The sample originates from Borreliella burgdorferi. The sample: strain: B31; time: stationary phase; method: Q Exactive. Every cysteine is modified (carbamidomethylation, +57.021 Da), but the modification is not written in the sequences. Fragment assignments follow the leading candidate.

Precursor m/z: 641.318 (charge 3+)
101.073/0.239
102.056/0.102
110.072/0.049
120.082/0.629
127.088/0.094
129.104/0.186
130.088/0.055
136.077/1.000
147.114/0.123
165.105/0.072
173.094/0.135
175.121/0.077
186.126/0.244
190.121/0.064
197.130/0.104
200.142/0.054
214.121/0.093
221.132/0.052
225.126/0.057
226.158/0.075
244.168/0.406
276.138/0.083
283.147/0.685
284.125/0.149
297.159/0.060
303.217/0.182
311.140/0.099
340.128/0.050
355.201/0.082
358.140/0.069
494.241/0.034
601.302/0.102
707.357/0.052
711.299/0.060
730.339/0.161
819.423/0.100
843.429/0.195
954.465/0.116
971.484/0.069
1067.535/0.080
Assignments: none
Interpretation: no peptide assigned
Precursor neutral mass: 1920.932 Da